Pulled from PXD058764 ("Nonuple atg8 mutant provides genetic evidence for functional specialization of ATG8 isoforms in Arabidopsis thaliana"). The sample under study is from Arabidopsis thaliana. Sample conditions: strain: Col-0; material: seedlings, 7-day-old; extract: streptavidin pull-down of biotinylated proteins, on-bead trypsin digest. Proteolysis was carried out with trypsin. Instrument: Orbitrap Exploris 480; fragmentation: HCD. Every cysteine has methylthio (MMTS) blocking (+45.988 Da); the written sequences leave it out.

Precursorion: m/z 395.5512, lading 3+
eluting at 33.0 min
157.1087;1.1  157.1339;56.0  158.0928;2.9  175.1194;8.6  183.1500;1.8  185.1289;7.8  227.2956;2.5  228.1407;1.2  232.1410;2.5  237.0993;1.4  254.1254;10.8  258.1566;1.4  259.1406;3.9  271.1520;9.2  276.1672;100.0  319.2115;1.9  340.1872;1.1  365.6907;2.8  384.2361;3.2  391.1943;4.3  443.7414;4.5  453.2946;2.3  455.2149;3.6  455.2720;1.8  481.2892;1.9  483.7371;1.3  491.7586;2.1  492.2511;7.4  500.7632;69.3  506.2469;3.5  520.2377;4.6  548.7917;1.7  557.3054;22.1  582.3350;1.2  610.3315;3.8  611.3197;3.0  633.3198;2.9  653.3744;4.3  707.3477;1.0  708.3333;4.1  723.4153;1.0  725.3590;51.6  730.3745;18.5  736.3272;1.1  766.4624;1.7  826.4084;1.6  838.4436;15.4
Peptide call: ALNRPLEDTR [0.99]
Monoisotopic mass: 1183.6309 Da
Intensity explained: 74%
Bond coverage: 9 of 9
Neutral mass: 1183.632 Da
Peptide ends: one end was not made by the enzyme
Fragment annotation: [(276.1672, "y2"), (500.7632, "y8^2"), (157.1339, "a2"), (557.3054, "y9^2"), (730.3745, "y6"), (271.1520, "internal-NR"), (175.1194, "y1"), (185.1289, "b2"), (492.2511, "y8-17^2"), (520.2377, "y4"), (443.7414, "y7^2"), (391.1943, "y3"), (259.1406, "y2-17"), (455.2149, "internal-PLED"), (384.2361, "internal-LNR"), (158.0928, "y1-17"), (633.3198, "y5"), (365.6907, "y6^2"), (491.7586, "y8-18^2"), (481.2892, "internal-LNRP"), (455.2720, "b4"), (548.7917, "y9-17^2"), (258.1566, "y2-18"), (228.1407, "b4^2"), (340.1872, "internal-PLE"), (157.1087, "y1-18")]